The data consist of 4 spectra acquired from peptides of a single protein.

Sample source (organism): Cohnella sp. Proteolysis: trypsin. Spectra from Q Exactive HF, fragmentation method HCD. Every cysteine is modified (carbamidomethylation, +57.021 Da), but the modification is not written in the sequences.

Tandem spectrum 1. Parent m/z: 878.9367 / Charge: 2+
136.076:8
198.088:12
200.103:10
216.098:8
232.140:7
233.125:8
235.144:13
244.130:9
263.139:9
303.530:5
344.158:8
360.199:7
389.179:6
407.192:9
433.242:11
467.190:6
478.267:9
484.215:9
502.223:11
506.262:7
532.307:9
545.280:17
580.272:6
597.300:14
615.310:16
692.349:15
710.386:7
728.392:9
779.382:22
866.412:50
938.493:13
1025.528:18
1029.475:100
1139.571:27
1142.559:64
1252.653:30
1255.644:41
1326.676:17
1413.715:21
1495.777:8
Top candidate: GSAQSALIYSSFGQQGR (confidence 0.99)
Assignments:
mz,ion
232.140,y2
360.199,y3
545.280,y5
692.349,y6
779.382,y7
866.412,y8
1029.475,y9
1142.559,y10
1255.644,y11
1326.676,y12
1413.715,y13
216.098,b3
344.158,b4
502.223,b6
615.310,b7
728.392,b8
198.088,b3-H2O
484.215,b6-H2O
597.300,b7-H2O
710.386,b8-H2O
200.103,int AQ
136.076,imm(Y)

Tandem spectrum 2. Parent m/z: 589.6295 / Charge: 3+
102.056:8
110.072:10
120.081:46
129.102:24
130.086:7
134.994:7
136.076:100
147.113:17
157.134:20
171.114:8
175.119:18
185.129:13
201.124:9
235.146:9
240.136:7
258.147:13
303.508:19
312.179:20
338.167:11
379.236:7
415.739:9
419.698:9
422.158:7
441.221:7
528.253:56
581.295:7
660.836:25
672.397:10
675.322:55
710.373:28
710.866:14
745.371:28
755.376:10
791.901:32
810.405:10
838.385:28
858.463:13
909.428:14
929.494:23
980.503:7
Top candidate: SGLTKEEIAYFSEHR (confidence 0.99)
Assignments:
mz,ion
175.119,y1
312.179,y2
441.221,y3
528.253,y4
675.322,y5
338.167,y5++
838.385,y6
419.698,y6++
909.428,y7
755.376,y12++
258.147,b3
745.371,b7
858.463,b8
929.494,b9
240.136,b3-H2O
235.146,b5-H2O++
157.134,int IA-CO
171.114,int GL
185.129,int IA
102.056,imm(E)
110.072,imm(H)
120.081,imm(F)
136.076,imm(Y)

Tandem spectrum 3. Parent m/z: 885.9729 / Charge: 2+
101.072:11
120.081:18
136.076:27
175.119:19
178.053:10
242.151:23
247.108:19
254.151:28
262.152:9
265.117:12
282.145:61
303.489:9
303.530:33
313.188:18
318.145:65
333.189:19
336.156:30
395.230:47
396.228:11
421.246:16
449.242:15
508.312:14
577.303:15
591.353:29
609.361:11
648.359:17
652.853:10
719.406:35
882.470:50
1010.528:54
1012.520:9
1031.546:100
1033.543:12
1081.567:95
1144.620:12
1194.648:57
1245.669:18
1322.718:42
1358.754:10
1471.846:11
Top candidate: YTALQLAQYATTLASR (confidence 0.99)
Assignments:
mz,ion
175.119,y1
262.152,y2
333.189,y3
719.406,y7
882.470,y8
1010.528,y9
1081.567,y10
1194.648,y11
1322.718,y12
265.117,b2
336.156,b3
449.242,b4
577.303,b5
652.853,y12-H2O++
247.108,b2-H2O
318.145,b3-H2O
421.246,a4
242.151,int LQ
313.188,int ALQ
101.072,imm(Q)
136.076,imm(Y)

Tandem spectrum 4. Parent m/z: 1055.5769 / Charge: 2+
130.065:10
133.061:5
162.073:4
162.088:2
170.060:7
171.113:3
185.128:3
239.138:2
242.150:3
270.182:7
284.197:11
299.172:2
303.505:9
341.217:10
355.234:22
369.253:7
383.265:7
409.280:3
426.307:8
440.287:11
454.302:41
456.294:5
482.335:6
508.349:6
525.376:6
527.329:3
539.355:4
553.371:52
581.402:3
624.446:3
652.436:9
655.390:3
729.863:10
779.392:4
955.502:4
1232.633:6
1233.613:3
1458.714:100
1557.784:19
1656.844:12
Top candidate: LAVAVVVPEGGYGGWGAAPIAR (confidence 0.99)
Assignments:
mz,ion
456.294,y4
527.329,y5
655.390,y7
955.502,y10
1232.633,y13
1458.714,y15
729.863,y15++
1557.784,y16
779.392,y16++
1656.844,y17
185.128,b2
284.197,b3
355.234,b4
454.302,b5
553.371,b6
652.436,b7
426.307,a5
525.376,a6
624.446,a7
171.113,int AV
242.150,int AVA
270.182,int VAV
341.217,int AVAV

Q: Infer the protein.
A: Penicillin-binding transpeptidase domain-containing protein (KB449_04710, A0ABT6TBN7, Cohnella hashimotonis).

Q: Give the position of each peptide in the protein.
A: SGLTKEEIAYFSEHR (152-166), GSAQSALIYSSFGQQGR (501-517), YTALQLAQYATTLASR (518-533), LAVAVVVPEGGYGGWGAAPIAR (625-646).

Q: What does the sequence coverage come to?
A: That is 70 of 674 residues, so 10%.